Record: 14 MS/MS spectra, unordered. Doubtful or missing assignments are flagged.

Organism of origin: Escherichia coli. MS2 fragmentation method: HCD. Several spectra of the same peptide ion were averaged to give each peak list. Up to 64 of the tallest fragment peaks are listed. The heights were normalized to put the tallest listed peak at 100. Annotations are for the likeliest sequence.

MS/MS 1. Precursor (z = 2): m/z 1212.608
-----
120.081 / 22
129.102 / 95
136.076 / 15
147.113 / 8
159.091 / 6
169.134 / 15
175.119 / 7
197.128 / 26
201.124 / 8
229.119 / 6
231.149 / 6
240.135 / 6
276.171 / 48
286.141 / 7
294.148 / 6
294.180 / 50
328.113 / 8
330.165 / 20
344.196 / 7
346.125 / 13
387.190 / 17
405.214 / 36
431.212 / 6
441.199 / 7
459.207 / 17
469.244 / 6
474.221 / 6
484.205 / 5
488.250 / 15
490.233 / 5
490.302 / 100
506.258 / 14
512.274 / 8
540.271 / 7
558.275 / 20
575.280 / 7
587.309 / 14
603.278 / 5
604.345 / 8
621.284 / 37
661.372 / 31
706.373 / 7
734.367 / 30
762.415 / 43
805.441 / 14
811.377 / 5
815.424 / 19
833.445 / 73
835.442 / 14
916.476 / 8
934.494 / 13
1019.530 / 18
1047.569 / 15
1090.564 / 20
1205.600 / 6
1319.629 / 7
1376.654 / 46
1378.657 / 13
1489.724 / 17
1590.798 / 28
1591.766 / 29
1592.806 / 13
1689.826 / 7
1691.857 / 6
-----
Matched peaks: 147.113 -> y1; 294.180 -> y2; 490.302 -> y4; 604.345 -> y5; 661.372 -> y6; 762.415 -> y7; 1019.530 -> y9; 1090.564 -> y10; 1205.600 -> y11; 276.171 -> b2; 405.214 -> b3; 506.258 -> b4; 621.284 -> b5; 734.367 -> b6; 833.445 -> b7; 934.494 -> b8; 1047.569 -> b9; 1591.766 -> b14; 129.102 -> y1-H2O; 587.309 -> y5-NH3; 488.250 -> b4-H2O; 815.424 -> b7-H2O; 916.476 -> b8-H2O; 706.373 -> a6; 805.441 -> a7; 169.134 -> int. PV-CO; 197.128 -> int. PV; 201.124 -> int. VT; 229.119 -> int. DL; 286.141 -> int. IGN(+0.98); 328.113 -> int. ETD-H2O; 330.165 -> int. TDL; 344.196 -> int. PVF; 346.125 -> int. ETD; 387.190 -> int. TIGN(+0.98); 459.207 -> int. ETDL; 474.221 -> int. KETD; 120.081 -> immonium F; 159.091 -> immonium W
Possible sequences:
- FKETDLVTIGN(+0.98)DAWATGNPVFK: 0.99

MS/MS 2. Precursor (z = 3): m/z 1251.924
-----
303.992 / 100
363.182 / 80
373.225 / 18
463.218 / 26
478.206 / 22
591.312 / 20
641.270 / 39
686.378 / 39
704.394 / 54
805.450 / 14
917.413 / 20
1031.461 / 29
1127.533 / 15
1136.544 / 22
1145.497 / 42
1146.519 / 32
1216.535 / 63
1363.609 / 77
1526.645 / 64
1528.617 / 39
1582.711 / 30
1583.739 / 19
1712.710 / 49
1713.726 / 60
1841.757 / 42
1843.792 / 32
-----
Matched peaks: 363.182 -> y3; 478.206 -> y4; 641.270 -> y5; 917.413 -> y7; 1031.461 -> y8; 1145.497 -> y9; 1216.535 -> y10; 1363.609 -> y11; 1526.645 -> y12; 1841.757 -> y14; 463.218 -> b4; 591.312 -> b5; 704.394 -> b6; 805.450 -> b7; 1136.544 -> b10; 686.378 -> b6-H2O; 373.225 -> int. PFK; 1146.519 -> y9 isotope
Possible sequences:
- FSIDKLTN(+0.98)TDLSFGPFKEWYFANNYIYDMGR: 0.99

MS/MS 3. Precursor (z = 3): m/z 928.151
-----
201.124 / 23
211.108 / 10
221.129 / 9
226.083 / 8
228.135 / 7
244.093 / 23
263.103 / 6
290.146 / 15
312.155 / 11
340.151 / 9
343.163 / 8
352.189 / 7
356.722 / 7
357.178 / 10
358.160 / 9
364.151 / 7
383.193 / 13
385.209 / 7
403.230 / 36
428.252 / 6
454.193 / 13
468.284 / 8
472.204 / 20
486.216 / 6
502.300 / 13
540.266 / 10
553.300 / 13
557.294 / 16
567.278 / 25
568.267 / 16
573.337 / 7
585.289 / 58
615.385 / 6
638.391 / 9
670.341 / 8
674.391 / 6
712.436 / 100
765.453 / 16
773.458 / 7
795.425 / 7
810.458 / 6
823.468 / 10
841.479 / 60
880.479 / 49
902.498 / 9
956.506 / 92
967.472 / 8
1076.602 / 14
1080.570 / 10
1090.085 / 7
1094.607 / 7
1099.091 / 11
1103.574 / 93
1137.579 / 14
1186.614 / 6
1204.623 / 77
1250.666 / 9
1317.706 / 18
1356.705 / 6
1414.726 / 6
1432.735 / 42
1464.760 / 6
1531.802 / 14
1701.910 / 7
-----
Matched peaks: 290.146 -> y2; 403.230 -> y3; 502.300 -> y4; 615.385 -> y5; 712.436 -> y6; 356.722 -> y6 2+; 841.479 -> y7; 956.506 -> y8; 1103.574 -> y9; 1204.623 -> y10; 1317.706 -> y11; 1432.735 -> y12; 1531.802 -> y13; 1701.910 -> y15; 1099.091 -> y20 2+; 358.160 -> b3; 823.468 -> y7-H2O; 1186.614 -> y10-H2O; 1414.726 -> y12-H2O; 1090.085 -> y20-H2O 2+; 211.108 -> b2-H2O; 340.151 -> b3-H2O; 568.267 -> b5-H2O; 201.124 -> a2; 228.135 -> int. GIG; 263.103 -> int. FD; 343.163 -> int. N(+0.98)GIG; 364.151 -> int. TFD; 383.193 -> int. PLN(+0.98)G; 385.209 -> int. GLVD; 553.300 -> int. PLN(+0.98)GIG
Possible sequences:
- EVEN(+0.98)LPLN(+0.98)GIGLVDLTFDEPLVLDR: 0.99

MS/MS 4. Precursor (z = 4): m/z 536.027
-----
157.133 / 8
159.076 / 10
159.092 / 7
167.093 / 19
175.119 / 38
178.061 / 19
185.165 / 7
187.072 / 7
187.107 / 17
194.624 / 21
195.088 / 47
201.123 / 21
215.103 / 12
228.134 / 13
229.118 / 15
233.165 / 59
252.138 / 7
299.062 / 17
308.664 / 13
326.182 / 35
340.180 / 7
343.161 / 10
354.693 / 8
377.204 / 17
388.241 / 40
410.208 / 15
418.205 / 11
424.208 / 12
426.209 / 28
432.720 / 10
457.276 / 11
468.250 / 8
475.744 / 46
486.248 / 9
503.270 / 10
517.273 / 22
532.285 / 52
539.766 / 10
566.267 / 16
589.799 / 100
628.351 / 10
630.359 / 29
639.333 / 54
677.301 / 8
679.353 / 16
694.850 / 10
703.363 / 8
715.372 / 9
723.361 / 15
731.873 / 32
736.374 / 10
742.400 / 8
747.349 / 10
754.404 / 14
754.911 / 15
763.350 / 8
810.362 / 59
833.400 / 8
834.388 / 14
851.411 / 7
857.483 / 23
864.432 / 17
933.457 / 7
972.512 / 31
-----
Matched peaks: 175.119 -> y1; 388.241 -> y3; 194.624 -> y3 2+; 503.270 -> y4; 252.138 -> y4 2+; 851.411 -> y7; 426.209 -> y7 2+; 475.744 -> y8 2+; 532.285 -> y9 2+; 589.799 -> y10 2+; 639.333 -> y11 2+; 703.363 -> y12 2+; 731.873 -> y13 2+; 195.088 -> b2; 566.267 -> b6; 679.353 -> b7; 340.180 -> b7 2+; 736.374 -> b8; 864.432 -> b9; 432.720 -> b9 2+; 539.766 -> b11 2+; 763.350 -> y6-NH3; 834.388 -> y7-NH3; 933.457 -> y8-NH3; 694.850 -> y12-NH3 2+; 723.361 -> y13-NH3 2+; 424.208 -> b9-NH3 2+; 167.093 -> a2; 159.076 -> int. DA-CO; 187.072 -> int. DA; 187.107 -> int. VD-CO; 201.123 -> int. DI-CO; 215.103 -> int. VD; 228.134 -> int. QV; 229.118 -> int. DI; 343.161 -> int. QVD
Possible sequences:
- GHGKDALGQVDIVANYN(+0.98)GRR: 0.99

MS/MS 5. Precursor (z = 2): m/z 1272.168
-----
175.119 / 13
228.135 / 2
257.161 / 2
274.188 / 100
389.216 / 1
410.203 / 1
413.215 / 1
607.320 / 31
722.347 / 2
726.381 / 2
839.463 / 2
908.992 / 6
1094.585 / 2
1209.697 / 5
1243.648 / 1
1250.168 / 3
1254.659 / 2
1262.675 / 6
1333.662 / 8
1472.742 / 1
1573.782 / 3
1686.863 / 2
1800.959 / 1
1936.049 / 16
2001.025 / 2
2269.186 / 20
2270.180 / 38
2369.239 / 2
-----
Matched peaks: 175.119 -> y1; 274.188 -> y2; 389.216 -> y3; 607.320 -> y5; 722.347 -> y6; 1094.585 -> y20 2+; 228.135 -> b3; 413.215 -> b5; 726.381 -> b8; 839.463 -> b9; 1209.697 -> b12; 2369.239 -> b23; 257.161 -> y2-NH3; 1472.742 -> y13-H2O; 1573.782 -> y14-H2O; 1686.863 -> y15-H2O; 2001.025 -> y18-NH3
Possible sequences:
- GAVQGIAELITRPGLMN(+0.98)VDFADVR: 0.99

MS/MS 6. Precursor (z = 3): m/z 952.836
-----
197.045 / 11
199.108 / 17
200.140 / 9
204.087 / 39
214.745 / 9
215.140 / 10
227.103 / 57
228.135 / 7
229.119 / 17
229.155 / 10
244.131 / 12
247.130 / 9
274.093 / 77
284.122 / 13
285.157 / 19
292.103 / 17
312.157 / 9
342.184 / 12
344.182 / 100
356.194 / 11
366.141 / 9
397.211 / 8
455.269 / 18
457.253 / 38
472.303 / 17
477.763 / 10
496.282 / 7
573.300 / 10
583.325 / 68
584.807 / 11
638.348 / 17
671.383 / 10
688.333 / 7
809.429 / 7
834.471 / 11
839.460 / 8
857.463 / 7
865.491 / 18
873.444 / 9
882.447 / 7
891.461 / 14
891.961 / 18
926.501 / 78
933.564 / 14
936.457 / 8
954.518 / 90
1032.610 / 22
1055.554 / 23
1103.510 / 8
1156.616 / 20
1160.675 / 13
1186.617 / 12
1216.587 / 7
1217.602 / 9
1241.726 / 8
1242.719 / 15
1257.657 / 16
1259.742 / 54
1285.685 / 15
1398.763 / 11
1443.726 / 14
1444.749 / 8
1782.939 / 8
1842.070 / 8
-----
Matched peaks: 457.253 -> y4; 671.383 -> y6; 857.463 -> y7; 954.518 -> y8; 477.763 -> y8 2+; 1055.554 -> y9; 1156.616 -> y10; 1257.657 -> y11; 1443.726 -> y12; 342.184 -> y3-H2O; 839.460 -> y7-H2O; 1444.749 -> y12 isotope
Possible sequences:
- FAVSN(+0.98)VN(+0.98)GPISLVIWTTTPWTLPANR: 0.90

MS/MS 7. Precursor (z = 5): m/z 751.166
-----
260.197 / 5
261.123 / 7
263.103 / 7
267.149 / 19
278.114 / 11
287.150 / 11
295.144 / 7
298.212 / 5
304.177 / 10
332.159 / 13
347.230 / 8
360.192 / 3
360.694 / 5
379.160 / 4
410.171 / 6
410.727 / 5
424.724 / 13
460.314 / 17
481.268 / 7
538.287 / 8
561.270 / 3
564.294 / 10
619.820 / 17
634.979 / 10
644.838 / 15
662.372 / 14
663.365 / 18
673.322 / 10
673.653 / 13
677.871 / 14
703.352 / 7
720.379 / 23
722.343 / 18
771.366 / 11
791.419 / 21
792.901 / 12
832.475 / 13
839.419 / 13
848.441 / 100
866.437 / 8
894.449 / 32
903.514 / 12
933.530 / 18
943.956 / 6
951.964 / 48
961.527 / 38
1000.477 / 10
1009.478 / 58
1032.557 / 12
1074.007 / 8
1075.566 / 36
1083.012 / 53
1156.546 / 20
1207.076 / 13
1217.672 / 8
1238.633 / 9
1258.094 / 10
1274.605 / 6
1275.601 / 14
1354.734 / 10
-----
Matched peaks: 260.197 -> y2; 347.230 -> y3; 460.314 -> y4; 662.372 -> y6; 832.475 -> y8; 903.514 -> y9; 1032.557 -> y10; 1217.672 -> y12; 1354.734 -> y13; 677.871 -> y13 2+; 894.449 -> y17 2+; 951.964 -> y18 2+; 634.979 -> y18 3+; 1009.478 -> y19 2+; 673.322 -> y19 3+; 1083.012 -> y20 2+; 722.343 -> y20 3+; 1156.546 -> y21 2+; 771.366 -> y21 3+; 1207.076 -> y22 2+; 304.177 -> b2; 564.294 -> b4; 663.365 -> b5; 720.379 -> b6; 360.694 -> b6 2+; 791.419 -> b7; 848.441 -> b8; 424.724 -> b8 2+; 961.527 -> b9; 481.268 -> b9 2+; 1075.566 -> b10; 538.287 -> b10 2+; 1238.633 -> b11; 619.820 -> b11 2+; 1000.477 -> y19-H2O 2+; 1074.007 -> y20-H2O 2+; 287.150 -> b2-NH3; 703.352 -> b6-NH3; 933.530 -> a9; 261.123 -> int. PY; 263.103 -> int. FD; 267.149 -> int. FF-CO; 278.114 -> int. NY; 295.144 -> int. FF; 360.192 -> int. PYV; 379.160 -> int. NYT; 410.171 -> int. FFD; 673.653 -> y19 3+ isotope
Possible sequences:
- FRPYVGAGINYTTFFDN(+0.98)GFNDHGKEAGLSDLSLK: 0.80
- FRPYVGAGINYTTFFDNGFN(+0.98)DHGKEAGLSDLSLK: 0.20
The site of the modification is ambiguous.

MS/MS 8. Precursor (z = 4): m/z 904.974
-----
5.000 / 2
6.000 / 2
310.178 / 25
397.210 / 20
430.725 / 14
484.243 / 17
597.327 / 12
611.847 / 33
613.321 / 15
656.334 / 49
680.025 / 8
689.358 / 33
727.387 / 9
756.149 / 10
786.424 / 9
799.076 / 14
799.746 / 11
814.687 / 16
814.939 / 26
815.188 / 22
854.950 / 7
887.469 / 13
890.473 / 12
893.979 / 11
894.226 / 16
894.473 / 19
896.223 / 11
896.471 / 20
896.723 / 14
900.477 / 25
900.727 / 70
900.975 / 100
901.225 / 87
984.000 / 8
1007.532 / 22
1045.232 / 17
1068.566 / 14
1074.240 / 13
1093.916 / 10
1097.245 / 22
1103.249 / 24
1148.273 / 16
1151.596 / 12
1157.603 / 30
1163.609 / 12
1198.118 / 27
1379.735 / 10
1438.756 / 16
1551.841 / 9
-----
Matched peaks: 310.178 -> y2; 397.210 -> y3; 484.243 -> y4; 597.327 -> y5; 611.847 -> y10 2+; 1438.756 -> y12; 1551.841 -> y13; 887.469 -> y23 3+; 814.687 -> y28 4+; 430.725 -> b7 2+; 786.424 -> b14 2+; 854.950 -> b15 2+; 613.321 -> b16 3+; 984.000 -> b17 2+; 656.334 -> b17 3+; 689.358 -> b18 3+; 1198.118 -> b21 2+; 799.076 -> b21 3+; 1007.532 -> b26 3+; 1045.232 -> b27 3+; 1074.240 -> b28 3+; 1103.249 -> b29 3+; 1157.603 -> b30 3+; 727.387 -> b13-NH3 2+; 900.477 -> p-H2O 4+; 900.727 -> p-NH3 4+; 814.939 -> y28 4+ isotope; 815.188 -> y28 4+ 2nd isotope; 900.975 -> p-NH3 4+ isotope; 901.225 -> p-NH3 4+ 2nd isotope
Possible sequences:
- FVDRGERPFVLGPTHEEVITDLIRNELSSYK: 0.90

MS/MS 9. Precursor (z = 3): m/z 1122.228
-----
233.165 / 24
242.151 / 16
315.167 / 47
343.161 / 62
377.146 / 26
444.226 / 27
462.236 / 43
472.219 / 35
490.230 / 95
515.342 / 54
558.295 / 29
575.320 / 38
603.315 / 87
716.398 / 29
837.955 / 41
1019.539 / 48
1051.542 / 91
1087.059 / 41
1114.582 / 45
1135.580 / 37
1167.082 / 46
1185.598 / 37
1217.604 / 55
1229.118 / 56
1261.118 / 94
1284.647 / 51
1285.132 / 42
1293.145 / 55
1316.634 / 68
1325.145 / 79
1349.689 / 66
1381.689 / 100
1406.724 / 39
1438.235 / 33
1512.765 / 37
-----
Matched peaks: 515.342 -> y4; 837.955 -> y14 2+; 1051.542 -> y18 2+; 1087.059 -> y19 2+; 1167.082 -> y20 2+; 1217.604 -> y21 2+; 1261.118 -> y22 2+; 1325.145 -> y23 2+; 1381.689 -> y24 2+; 1438.235 -> y25 2+; 343.161 -> b4; 490.230 -> b5; 603.315 -> b6; 716.398 -> b7; 1019.539 -> y18-CH4SO 2+; 1185.598 -> y21-CH4SO 2+; 1229.118 -> y22-CH4SO 2+; 1293.145 -> y23-CH4SO 2+; 1316.634 -> y23-NH3 2+; 1349.689 -> y24-CH4SO 2+; 472.219 -> b5-H2O; 315.167 -> a4; 462.236 -> a5; 575.320 -> a6; 242.151 -> int. IQ
Possible sequences:
- GGDIFIIQSTC(+57.02)APTNDNLMELVVM(+15.99)VDALRR: 0.45
- GGDIFIIQSTC(+57.02)APTNDNLM(+15.99)ELVVMVDALRR: 0.45
The site of the modification is ambiguous.

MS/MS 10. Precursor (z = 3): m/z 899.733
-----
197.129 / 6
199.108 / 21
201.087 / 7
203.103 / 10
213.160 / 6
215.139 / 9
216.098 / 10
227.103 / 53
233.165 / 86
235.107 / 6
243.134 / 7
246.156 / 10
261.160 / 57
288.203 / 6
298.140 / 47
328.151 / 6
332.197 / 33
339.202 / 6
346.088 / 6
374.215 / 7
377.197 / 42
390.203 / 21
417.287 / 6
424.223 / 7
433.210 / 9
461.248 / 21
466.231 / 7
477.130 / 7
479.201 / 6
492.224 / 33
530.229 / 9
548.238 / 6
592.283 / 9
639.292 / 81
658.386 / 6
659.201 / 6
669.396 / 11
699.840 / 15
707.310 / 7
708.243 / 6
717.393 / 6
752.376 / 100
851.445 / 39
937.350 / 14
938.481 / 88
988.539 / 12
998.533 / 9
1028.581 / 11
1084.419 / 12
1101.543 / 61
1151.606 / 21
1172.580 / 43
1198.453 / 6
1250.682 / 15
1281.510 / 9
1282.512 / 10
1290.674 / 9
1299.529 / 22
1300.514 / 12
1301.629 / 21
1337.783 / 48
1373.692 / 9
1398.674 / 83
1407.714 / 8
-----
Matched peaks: 246.156 -> y2; 377.197 -> y3; 492.224 -> y4; 639.292 -> y5; 752.376 -> y6; 851.445 -> y7; 938.481 -> y8; 1101.543 -> y9; 1172.580 -> y10; 1301.629 -> y11; 1398.674 -> y12; 699.840 -> y12 2+; 261.160 -> b2; 390.203 -> b3; 592.283 -> b5; 707.310 -> b6; 1299.529 -> b11; 1281.510 -> b11-H2O; 233.165 -> a2; 199.108 -> int. TP; 201.087 -> int. EA; 213.160 -> int. VL; 215.139 -> int. IE-CO; 216.098 -> int. NT; 227.103 -> int. PE; 235.107 -> int. AY; 243.134 -> int. IE; 298.140 -> int. PEA; 328.151 -> int. TPE; 346.088 -> int. DDD; 477.130 -> int. MDDD; 548.238 -> int. PEAYS; 1282.512 -> b11-H2O isotope; 1300.514 -> b11 isotope
Possible sequences:
- FIEAMDDDFNTPEAYSVLFDMAR: 0.80
- FIEAMN(+0.98)DDFNTPEAYSVLFDMAR: 0.10

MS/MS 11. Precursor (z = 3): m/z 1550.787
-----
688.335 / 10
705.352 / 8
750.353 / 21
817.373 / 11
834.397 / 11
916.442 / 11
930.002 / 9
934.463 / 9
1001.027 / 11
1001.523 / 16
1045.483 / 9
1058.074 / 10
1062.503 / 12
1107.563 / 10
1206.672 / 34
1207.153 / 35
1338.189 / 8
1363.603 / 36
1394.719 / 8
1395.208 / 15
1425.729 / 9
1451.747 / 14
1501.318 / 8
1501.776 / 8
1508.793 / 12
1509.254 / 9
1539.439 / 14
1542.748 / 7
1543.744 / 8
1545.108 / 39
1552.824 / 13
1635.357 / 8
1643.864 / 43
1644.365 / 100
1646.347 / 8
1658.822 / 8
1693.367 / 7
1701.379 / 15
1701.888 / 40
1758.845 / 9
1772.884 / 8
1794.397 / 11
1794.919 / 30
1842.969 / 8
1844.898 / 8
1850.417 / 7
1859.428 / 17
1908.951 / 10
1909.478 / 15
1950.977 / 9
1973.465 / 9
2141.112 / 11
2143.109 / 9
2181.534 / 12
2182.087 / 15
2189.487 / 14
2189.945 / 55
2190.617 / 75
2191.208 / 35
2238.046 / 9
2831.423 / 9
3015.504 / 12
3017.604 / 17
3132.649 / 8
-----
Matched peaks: 750.353 -> y6; 1107.563 -> y9; 930.002 -> y16 2+; 1001.027 -> y18 2+; 1207.153 -> y22 2+; 1338.189 -> y24 2+; 1395.208 -> y25 2+; 1451.747 -> y26 2+; 1501.318 -> y27 2+; 1644.365 -> y30 2+; 1701.888 -> y31 2+; 1794.919 -> y33 2+; 1859.428 -> y34 2+; 1908.951 -> y35 2+; 1973.465 -> y36 2+; 705.352 -> b7; 834.397 -> b8; 1062.503 -> b10; 1363.603 -> b13; 2238.046 -> b21; 1950.977 -> b37 2+; 1635.357 -> y30-H2O 2+; 1693.367 -> y31-NH3 2+; 1850.417 -> y34-H2O 2+; 688.335 -> b7-NH3; 817.373 -> b8-NH3; 916.442 -> b9-NH3; 1045.483 -> b10-NH3; 1844.898 -> b18-NH3; 2831.423 -> b28-H2O; 2181.534 -> b41-NH3 2+; 1545.108 -> p-NH3 3+; 1001.523 -> y18 2+ isotope; 1909.478 -> y35 2+ isotope
Possible sequences:
- FTGANTLEVEGEN(+0.98)GKTVINFDN(+0.98)AIIAAGSRPIQLPFIPHEDPR: 0.85
- FTGANTLEVEGEN(+0.98)GKTVIN(+0.98)FDNAIIAAGSRPIQLPFIPHEDPR: 0.05
The site of the modification is ambiguous.

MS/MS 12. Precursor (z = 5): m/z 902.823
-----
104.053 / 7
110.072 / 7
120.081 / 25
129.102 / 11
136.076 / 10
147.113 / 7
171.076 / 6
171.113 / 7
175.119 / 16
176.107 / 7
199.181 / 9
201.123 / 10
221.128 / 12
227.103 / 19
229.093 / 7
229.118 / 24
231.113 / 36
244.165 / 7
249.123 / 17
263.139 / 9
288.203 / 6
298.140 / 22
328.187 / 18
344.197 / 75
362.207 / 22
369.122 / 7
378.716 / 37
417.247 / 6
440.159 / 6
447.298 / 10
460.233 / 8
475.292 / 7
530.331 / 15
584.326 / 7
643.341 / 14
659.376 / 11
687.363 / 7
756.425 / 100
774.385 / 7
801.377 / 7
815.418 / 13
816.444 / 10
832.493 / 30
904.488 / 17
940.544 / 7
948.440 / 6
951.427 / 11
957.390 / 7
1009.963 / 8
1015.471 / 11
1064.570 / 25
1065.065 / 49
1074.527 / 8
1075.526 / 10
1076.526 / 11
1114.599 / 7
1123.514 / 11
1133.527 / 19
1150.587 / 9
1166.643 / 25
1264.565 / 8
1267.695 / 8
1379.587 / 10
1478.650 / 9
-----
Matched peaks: 175.119 -> y1; 417.247 -> y3; 530.331 -> y4; 659.376 -> y5; 756.425 -> y6; 378.716 -> y6 2+; 940.544 -> y8; 1166.643 -> y10; 1267.695 -> y11; 249.123 -> b2; 362.207 -> b3; 475.292 -> b4; 231.113 -> b2-H2O; 344.197 -> b3-H2O; 815.418 -> b7-H2O; 221.128 -> a2; 447.298 -> a4; 171.113 -> int. LG; 201.123 -> int. ID-CO; 227.103 -> int. PE; 229.118 -> int. ID; 298.140 -> int. PEA; 104.053 -> immonium M; 110.072 -> immonium H; 120.081 -> immonium F
Possible sequences:
- FTLLPTC(+57.02)C(+57.02)LGNC(+57.02)DKGPN(+0.98)MMIDEDTHAHLTPEAIPELLER: 0.45
- FTLLPTC(+57.02)C(+57.02)LGN(+0.98)C(+57.02)DKGPNMMIDEDTHAHLTPEAIPELLER: 0.45
The site of the modification is ambiguous.

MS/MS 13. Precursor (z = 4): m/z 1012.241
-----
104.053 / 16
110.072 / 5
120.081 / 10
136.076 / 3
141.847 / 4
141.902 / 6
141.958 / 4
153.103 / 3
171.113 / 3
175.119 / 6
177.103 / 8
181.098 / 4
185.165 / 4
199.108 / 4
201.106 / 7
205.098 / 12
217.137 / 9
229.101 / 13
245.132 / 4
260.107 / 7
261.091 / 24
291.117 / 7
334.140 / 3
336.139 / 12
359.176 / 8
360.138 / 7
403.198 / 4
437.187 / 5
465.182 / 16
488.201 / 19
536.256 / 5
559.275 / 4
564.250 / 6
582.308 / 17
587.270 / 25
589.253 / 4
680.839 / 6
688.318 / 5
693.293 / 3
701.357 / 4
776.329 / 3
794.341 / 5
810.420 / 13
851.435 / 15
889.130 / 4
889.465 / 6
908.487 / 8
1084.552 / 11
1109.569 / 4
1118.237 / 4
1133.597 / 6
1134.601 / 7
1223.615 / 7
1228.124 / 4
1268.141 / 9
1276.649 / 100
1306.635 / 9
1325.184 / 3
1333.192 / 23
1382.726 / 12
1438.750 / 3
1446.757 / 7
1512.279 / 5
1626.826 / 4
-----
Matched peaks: 175.119 -> y1; 582.308 -> y4; 810.420 -> y6; 1109.569 -> y9; 1223.615 -> y10; 680.839 -> y11 2+; 1228.124 -> y22 2+; 1276.649 -> y23 2+; 851.435 -> y23 3+; 1333.192 -> y24 2+; 889.130 -> y24 3+; 1382.726 -> y25 2+; 1626.826 -> y29 2+; 205.098 -> b2; 336.139 -> b3; 465.182 -> b4; 564.250 -> b5; 693.293 -> b6; 794.341 -> b7; 1268.141 -> y23-NH3 2+; 776.329 -> b7-H2O; 177.103 -> a2; 437.187 -> a4; 536.256 -> a5; 171.113 -> int. TP-CO; 181.098 -> int. TP-H2O; 199.108 -> int. TP; 201.106 -> int. PM-CO; 217.137 -> int. PF-CO; 229.101 -> int. PM; 245.132 -> int. PF; 261.091 -> int. ME; 360.138 -> int. PMM; 104.053 -> immonium M; 110.072 -> immonium H; 120.081 -> immonium F; 136.076 -> immonium Y; 889.465 -> y24 3+ isotope
Possible sequences:
- GFMEVETPMMQ(+0.98)VIPGGASARPFITHHNALDLDMYLR: 0.90

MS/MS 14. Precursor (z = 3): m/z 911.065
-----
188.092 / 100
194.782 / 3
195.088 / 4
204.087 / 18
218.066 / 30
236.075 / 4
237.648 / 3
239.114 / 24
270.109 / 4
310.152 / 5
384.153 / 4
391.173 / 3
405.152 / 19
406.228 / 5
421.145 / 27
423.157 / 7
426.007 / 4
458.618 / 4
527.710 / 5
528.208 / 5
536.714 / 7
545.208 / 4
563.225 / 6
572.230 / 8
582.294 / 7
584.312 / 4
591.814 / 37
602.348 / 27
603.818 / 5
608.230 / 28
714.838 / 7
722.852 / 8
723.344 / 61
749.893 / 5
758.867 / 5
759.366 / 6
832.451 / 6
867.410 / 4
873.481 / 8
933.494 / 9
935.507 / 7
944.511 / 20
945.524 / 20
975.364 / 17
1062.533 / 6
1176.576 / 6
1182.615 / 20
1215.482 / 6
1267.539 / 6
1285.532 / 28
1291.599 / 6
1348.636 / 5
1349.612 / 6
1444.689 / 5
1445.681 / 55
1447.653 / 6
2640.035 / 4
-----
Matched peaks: 406.228 -> y4; 602.348 -> y6; 832.451 -> y8; 933.494 -> y9; 1062.533 -> y10; 1176.576 -> y11; 1291.599 -> y12; 1348.636 -> y13; 1445.681 -> y14; 723.344 -> y14 2+; 758.867 -> y15 2+; 1215.482 -> b13; 608.230 -> b13 2+; 714.838 -> y14-NH3 2+; 528.208 -> b11-H2O 2+; 270.109 -> int. PGN(+0.98); 384.153 -> int. PGN(+0.98)N; 759.366 -> y15 2+ isotope
Possible sequences:
- GDDN(+0.98)KN(+0.98)SGDAPAAAPGN(+0.98)NETTEPVGTTK: 0.80
- GDDN(+0.98)KN(+0.98)SGDAPAAAPGNN(+0.98)ETTEPVGTTK: 0.05
- none of these: 0.15
The site of the modification is ambiguous.